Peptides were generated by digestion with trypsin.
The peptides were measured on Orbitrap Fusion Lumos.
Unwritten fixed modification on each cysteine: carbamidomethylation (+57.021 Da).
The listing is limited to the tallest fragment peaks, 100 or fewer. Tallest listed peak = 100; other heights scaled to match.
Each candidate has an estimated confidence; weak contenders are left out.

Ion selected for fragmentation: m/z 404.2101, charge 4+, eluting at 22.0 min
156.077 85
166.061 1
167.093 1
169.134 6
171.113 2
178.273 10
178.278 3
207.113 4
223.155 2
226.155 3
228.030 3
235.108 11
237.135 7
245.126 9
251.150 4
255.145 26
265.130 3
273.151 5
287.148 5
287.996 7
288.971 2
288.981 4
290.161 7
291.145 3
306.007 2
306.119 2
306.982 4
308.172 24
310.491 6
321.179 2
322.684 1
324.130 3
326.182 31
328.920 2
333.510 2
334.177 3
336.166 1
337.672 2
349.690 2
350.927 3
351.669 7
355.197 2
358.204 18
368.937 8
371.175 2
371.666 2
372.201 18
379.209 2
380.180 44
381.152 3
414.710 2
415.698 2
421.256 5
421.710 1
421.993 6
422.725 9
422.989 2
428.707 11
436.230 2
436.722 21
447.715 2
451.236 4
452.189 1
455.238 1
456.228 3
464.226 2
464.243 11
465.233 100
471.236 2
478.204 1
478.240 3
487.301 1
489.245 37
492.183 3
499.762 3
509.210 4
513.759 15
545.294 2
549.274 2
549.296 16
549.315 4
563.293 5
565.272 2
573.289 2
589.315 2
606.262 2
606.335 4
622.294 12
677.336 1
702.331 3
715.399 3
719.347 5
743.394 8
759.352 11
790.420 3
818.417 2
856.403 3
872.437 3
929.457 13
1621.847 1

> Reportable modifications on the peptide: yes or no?
No reportable modification.

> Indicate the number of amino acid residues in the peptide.
Peptide length = 15 residues.

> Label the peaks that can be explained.
y1 156.077, b2 171.113, internal YA-CO 207.113, internal HL-CO 223.155, internal YA 235.108, y2-H2O 237.135, y4 2+ 245.126, internal HL 251.150, y2 255.145, b3-H2O 290.161, internal GHE-H2O 306.119, b3 308.172, b9 3+ 310.491, internal GHE 324.130, y3 326.182, internal VYA 334.177, b7 2+ 372.201, internal HLQ 379.209, internal GHEG 381.152, b4 421.256, internal HLQG 436.230, b8 2+ 436.722, internal QGHE 452.189, b9-H2O 2+ 456.228, b9 2+ 465.233, y4-H2O 471.236, y4 489.245, b10 2+ 513.759, b5 549.315, b11 2+ 563.293, b6-NH3 589.315, b6 606.335, a7 715.399, b7 743.394, b8 872.437, b9 929.457

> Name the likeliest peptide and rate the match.
AVHLQGHEGPVYAVH
P(correct): 99%

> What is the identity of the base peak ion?
At m/z 465.233: b9 2+, corresponding to the first 9 residues (AVHLQGHEG), charge 2+.

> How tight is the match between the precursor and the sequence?
From the calculated m/z, 404.2100, an error of +0.2 ppm follows.

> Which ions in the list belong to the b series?
b2, b3, b4, b5, b6, b7, b8, b9, b10 and b11.

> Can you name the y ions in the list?
y1, y2, y3 and y4.